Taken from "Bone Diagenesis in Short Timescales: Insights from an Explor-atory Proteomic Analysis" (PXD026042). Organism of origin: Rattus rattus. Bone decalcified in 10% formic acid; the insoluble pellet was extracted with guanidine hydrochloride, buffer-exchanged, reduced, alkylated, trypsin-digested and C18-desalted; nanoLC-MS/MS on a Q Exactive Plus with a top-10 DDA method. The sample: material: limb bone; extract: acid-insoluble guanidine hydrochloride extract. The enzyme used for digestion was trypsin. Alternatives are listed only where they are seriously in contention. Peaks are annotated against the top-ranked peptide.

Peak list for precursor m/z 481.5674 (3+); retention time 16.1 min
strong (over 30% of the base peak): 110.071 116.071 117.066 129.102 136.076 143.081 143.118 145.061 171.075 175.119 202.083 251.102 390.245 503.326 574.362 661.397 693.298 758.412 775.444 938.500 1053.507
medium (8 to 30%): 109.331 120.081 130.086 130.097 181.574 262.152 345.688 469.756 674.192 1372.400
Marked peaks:
y1: 175.119
y2: 262.152
y3: 390.245
y4: 503.326
y5: 574.362
y6: 661.397
y7: 775.444
y8: 938.500
y8 2+: 469.756
b2: 145.061
b3: 202.083
y7-NH3: 758.412
a2: 117.066
imm Y: 136.076
Potential peptides:
#1 SGGSTDYNSALKSR, confident
Error: +0.4 ppm; Explained intensity: 56%; Cleavages seen: 10 of 13; Measured neutral mass: 1441.680 Da; Stretches of unproven order: S1-G2, S4-D6